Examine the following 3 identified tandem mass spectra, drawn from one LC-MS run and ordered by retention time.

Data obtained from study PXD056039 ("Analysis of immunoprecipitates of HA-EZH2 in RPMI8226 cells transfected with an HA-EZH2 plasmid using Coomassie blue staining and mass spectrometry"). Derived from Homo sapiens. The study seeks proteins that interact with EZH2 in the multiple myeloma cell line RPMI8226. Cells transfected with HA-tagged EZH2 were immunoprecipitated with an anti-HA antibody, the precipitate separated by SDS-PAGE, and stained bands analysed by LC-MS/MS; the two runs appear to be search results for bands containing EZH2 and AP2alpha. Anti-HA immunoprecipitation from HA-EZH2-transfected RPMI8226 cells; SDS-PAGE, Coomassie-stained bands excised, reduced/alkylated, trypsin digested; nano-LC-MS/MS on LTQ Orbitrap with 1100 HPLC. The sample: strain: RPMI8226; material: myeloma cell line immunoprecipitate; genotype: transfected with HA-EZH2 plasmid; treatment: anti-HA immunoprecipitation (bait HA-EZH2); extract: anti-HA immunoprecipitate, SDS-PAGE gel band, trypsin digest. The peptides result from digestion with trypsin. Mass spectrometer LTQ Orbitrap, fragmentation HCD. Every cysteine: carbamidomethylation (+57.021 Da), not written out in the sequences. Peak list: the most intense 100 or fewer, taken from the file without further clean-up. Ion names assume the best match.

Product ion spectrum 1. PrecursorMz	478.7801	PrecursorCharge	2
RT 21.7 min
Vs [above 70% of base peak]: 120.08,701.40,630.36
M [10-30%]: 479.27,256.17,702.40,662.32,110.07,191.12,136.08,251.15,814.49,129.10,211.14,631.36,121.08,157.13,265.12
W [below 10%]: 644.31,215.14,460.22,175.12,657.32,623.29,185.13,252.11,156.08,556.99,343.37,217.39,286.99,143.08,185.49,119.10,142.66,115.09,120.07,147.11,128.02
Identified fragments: 701.40 (y7+), 630.36 (y6+), 256.17 (b3+), 702.40 (y7+ isotope), 814.49 (y8+), 631.36 (y6+ isotope), 175.12 (y1+), 143.08 (b2+), 115.09 (a2+)
Ranking:
1) AALAGAEVVR	90%
Mods: none
Bond coverage: 4 of 9
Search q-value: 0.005
Protein match: Coiled-coil alpha-helical rod protein 1 (CCHCR1, Q8TD31)
Residues: 148-157

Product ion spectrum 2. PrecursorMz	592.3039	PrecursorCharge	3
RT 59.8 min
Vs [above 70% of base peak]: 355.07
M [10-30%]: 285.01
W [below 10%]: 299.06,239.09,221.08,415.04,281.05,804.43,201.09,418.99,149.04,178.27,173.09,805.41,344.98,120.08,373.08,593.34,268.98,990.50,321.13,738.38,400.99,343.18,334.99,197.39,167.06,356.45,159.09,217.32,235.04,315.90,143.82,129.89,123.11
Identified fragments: 804.43 (y7+), 201.09 (b2+), 173.09 (a2+), 990.50 (y8+), 738.38 (y13++), 159.09 (immonium W)
Ranking:
1) AEVTLDGVWPTDKTSR	90%
Mods: none
Bond coverage: 4 of 15
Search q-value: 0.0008
Protein match: Nuclear pore complex protein Nup98-Nup96 (NUP98, P52948)
Residues: 819-834

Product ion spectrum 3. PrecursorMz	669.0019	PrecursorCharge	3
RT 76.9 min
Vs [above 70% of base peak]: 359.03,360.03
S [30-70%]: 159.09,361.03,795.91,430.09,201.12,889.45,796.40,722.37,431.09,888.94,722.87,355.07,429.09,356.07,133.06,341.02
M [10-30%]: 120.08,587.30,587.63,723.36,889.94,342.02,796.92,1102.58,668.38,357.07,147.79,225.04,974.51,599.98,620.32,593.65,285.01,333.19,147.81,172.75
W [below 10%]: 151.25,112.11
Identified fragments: 159.09 (immonium W), 795.91 (y13++), 201.12 (a2+), 722.37 (y12++), 888.94 (y14++), 722.87 (y12++ isotope), 120.08 (immonium F), 1102.58 (y9+), 974.51 (y8+), 620.32 (y10++), 333.19 (y2+)
Ranking:
1) EVWFGFHQSVRPAMWK	90%
Mods: none
Bond coverage: 7 of 15
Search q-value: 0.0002